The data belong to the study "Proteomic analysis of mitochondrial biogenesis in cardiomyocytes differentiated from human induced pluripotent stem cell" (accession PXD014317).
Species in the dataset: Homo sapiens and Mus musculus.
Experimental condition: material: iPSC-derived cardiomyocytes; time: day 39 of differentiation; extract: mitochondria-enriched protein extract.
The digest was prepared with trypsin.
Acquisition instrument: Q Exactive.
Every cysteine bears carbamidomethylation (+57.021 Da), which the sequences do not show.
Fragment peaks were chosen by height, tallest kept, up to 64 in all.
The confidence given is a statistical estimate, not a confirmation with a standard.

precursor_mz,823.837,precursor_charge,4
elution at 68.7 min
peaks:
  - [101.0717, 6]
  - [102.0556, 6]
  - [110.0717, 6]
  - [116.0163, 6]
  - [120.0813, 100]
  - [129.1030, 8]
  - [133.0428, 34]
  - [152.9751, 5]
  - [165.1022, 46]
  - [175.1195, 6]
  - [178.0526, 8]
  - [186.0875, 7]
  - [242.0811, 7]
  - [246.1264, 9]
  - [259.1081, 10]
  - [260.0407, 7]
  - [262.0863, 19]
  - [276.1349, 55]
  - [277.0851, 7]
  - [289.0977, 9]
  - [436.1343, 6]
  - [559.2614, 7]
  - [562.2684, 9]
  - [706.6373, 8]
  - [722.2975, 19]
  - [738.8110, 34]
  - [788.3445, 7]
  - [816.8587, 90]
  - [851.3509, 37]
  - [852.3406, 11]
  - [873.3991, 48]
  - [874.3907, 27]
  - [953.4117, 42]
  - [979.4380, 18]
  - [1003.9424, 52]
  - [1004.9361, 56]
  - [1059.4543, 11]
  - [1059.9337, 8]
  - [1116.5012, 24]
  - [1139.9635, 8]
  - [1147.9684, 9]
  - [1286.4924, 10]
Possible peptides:
1) FQGQTCEM[Oxidation]CQTCLGVCAEHKECVQCR (prob. 0.99)
Modifications: oxidation on M8
Formula: C128H206N42O46S7
Bond coverage: 14 of 25
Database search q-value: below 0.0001
Taxon: Homo sapiens
Precursor neutral mass: 3291.319 Da
Order taken from the database: F1-Q2, G3-T5, C9-Q10, C16-E18, K20-C25
Fragment assignments: 101.07: imm. Q | 102.06: imm. E | 110.07: imm. H | 120.08: imm. F | 133.04: imm. C(cam) | 175.12: y1+ | 186.09: int QG | 259.11: b2-NH3+ | 262.09: int TC | 276.13: b2+ | 277.09: int EM[Oxidation] | 289.10: int CQ | 436.13: int M[Oxidation]CQ | 562.27: b5+ | 722.30: b6+ | 738.81: y11++ | 788.34: y12++ | 816.86: y13++ | 851.35: b7+ | 873.40: y14++ | 953.41: y15++ | 979.44: y7+ | 1003.94: y16++ | 1059.45: y17-NH3++ | 1116.50: y8+ | 1147.97: y18++